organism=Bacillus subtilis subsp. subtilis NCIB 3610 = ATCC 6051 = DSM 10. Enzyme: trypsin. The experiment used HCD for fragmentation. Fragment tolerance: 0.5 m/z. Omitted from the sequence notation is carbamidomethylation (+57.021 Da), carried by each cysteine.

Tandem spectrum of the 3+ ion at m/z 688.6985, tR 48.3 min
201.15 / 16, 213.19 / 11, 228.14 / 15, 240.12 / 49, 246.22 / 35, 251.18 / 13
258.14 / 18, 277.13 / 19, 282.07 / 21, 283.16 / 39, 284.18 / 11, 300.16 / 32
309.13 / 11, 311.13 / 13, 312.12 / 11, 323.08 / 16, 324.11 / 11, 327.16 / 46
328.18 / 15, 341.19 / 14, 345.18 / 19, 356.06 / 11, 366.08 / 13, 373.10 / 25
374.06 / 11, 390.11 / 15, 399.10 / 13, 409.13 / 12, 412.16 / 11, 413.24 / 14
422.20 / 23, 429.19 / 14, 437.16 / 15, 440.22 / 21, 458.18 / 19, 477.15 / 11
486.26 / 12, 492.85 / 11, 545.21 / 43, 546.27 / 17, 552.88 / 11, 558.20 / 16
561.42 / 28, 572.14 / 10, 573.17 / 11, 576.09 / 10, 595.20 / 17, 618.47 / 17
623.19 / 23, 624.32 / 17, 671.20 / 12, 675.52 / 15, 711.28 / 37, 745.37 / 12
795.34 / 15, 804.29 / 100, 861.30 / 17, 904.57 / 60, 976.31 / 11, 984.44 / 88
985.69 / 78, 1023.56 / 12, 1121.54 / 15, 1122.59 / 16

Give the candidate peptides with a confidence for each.
GTVSIWADIHPAASLPSDVK [secure, 99%]

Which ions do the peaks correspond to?
804.29 y(15)^2; 984.44 y(10); 240.12 b(3)-H2O; 327.16 b(4)-H2O; 545.21 y(5); 711.28 y(14)^2; 246.22 y(2); 561.42 y(11)^2; 440.22 b(5)-H2O; 345.18 b(4); 458.18 b(5); 258.14 b(3); 546.27 y(5) isotope; 675.52 y(13)^2; 1121.54 y(11); 228.14 y(2)-H2O; 745.37 y(7); 492.85 y(10)^2

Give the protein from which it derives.
GTP cyclohydrolase FolE2 (folE2, P94398), residues 199 to 218.

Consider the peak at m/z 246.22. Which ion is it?
For m/z 246.22, the assignment is y(2): the last 2 residues (VK), charge 1+.